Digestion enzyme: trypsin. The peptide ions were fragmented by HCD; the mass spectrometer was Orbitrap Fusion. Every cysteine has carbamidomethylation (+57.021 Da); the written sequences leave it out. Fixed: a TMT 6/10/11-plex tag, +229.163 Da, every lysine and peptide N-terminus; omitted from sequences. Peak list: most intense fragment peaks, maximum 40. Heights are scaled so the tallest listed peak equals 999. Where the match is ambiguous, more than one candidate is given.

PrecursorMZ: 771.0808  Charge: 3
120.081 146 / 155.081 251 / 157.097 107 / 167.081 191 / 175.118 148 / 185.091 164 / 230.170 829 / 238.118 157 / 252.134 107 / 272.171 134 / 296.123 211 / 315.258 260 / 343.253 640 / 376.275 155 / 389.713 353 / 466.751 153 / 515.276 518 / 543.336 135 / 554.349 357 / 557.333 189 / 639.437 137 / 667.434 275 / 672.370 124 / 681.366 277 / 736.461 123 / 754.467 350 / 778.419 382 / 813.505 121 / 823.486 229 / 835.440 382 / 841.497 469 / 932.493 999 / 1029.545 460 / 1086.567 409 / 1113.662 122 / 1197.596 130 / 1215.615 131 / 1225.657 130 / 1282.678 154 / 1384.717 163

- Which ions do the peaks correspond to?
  [(175.118, "y1 +R"), (272.171, "y2 +P"), (681.366, "y7"), (778.419, "y8 +P"), (389.713, "y8²⁺"), (835.440, "y9 +G"), (932.493, "y10 +P"), (466.751, "y10²⁺"), (1029.545, "y11 +P"), (515.276, "y11²⁺"), (1086.567, "y12 +G"), (1215.615, "y13 +E"), (343.253, "b1 +L"), (554.349, "b3 +PN"), (667.434, "b4 +L"), (754.467, "b5 +S"), (841.497, "b6 +S"), (1225.657, "b10"), (1282.678, "b11 +G"), (1197.596, "y13-H2O"), (736.461, "b5-H2O"), (823.486, "b6-H2O"), (315.258, "a1"), (639.437, "a4"), (813.505, "a6"), (155.081, "int GP"), (157.097, "int SP-CO"), (167.081, "int SP-H2O"), (185.091, "int SP"), (252.134, "int GPP"), (230.170, "whole tag")]

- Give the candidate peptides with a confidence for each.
  LPNLSSPSAEGPPGPPSGPAPR
Assignment confidence: 0.99

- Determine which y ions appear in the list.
  y1, y2, y7, y8, y9, y10, y11, y12 and y13.